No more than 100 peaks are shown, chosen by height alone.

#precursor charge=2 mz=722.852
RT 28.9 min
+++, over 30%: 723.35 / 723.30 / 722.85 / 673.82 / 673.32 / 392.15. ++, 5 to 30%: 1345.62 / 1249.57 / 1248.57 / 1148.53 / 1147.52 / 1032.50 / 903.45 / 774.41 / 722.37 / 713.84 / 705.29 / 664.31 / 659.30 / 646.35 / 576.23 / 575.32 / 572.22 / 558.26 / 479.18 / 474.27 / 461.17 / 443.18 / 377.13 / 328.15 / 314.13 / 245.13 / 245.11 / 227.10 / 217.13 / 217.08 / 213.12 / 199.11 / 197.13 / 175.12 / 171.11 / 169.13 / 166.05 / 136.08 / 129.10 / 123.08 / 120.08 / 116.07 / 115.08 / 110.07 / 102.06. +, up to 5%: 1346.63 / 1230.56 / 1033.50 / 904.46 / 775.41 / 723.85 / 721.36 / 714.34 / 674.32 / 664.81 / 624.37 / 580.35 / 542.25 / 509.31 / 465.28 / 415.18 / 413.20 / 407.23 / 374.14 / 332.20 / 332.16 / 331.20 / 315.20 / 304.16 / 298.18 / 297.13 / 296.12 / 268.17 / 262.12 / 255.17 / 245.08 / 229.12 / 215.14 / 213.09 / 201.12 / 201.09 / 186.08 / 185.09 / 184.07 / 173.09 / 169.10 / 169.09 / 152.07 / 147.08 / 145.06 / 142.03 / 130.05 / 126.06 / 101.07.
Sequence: VPTDEEQATGLER (confidence 99%)
Modifications: none | Calculated mass: 1443.6842 Da | Explained intensity: 49% | Backbone bonds with an ion: 11 of 12 | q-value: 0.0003 | Measured neutral mass: 1443.689 Da | Stretches of unproven order: G10-L11
Fragment assignments: 101.07 imm Q; 102.06 imm E; 169.13 a2; 175.12 y1; 197.13 b2; 296.12 int PTD-18; 298.18 b3; 304.16 y2; 314.13 int PTD; 413.20 b4; 443.18 int PTDE; 474.27 y4; 542.25 b5; 572.22 int PTDEE; 575.32 y5; 646.35 y6; 664.31 y12-18^2; 664.81 y12-18^2 13C; 673.32 y12^2; 673.82 y12^2 13C; 674.32 y12^2 13C2; 713.84 precursor-18^2; 714.34 precursor-18^2 13C; 722.85 precursor^2; 723.35 precursor^2 13C; 723.85 precursor^2 13C2; 774.41 y7; 775.41 y7 13C; 903.45 y8; 904.46 y8 13C; 1032.50 y9; 1033.50 y9 13C; 1147.52 y10; 1148.53 y10 13C; 1230.56 y11-18; 1248.57 y11; 1249.57 y11 13C; 1345.62 y12; 1346.63 y12 13C

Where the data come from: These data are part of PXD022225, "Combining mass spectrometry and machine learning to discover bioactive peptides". This sample is of Mus musculus origin. The sample: material: brain; strain: C57BL/KS; genotype: Lepr db/+; health: lean control; time: age 15 weeks. No digest: the peptides were measured without adding a protease. Acquired with HCD fragmentation.